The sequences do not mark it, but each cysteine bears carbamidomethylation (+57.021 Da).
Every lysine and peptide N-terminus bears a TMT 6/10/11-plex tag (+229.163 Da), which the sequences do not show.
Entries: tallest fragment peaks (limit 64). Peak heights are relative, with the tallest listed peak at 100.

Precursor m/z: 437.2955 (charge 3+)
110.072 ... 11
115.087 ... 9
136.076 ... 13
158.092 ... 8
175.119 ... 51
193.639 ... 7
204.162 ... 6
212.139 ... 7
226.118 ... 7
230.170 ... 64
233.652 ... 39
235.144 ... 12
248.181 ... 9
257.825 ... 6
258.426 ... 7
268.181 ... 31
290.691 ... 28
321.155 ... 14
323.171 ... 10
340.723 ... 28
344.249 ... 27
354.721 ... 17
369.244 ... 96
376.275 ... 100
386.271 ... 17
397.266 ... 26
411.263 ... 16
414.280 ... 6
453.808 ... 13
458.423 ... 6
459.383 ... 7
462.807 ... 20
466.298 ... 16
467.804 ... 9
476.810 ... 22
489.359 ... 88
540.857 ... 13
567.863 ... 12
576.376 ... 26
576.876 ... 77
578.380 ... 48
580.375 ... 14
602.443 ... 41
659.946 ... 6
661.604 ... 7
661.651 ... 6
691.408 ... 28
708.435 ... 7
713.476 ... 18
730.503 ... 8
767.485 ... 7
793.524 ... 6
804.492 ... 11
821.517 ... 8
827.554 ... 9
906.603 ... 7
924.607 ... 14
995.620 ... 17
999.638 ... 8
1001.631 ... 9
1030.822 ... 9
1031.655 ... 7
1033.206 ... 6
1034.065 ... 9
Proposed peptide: RPPQLLK
Estimated confidence: moderate
Other contenders: RPPQILK (very low)
Matched peaks (top candidate): 376.275 (y1+), 489.359 (y2+), 602.443 (y3+), 730.503 (y4+), 827.554 (y5+), 414.280 (y5++), 924.607 (y6+), 462.807 (y6++), 386.271 (b1+), 193.639 (b1++), 580.375 (b3+), 290.691 (b3++), 708.435 (b4+), 354.721 (b4++), 821.517 (b5+), 411.263 (b5++), 467.804 (b6++), 713.476 (y4-NH3+), 466.298 (b2-NH3+), 233.652 (b2-NH3++), 691.408 (b4-NH3+), 804.492 (b5-NH3+), 793.524 (a5+), 226.118 (PQ internal), 323.171 (PPQ internal), 230.170 (whole tag)

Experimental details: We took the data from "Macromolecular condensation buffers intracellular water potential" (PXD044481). Species: Mus musculus. Experimental condition: material: primary lung fibroblasts; tmt channels: control, hypoosmotic, hyperosmotic, low temperature, high temperature (duplicates) mixed in one run. Proteolytic enzyme: trypsin. MS/MS on Q Exactive, fragmentation by HCD.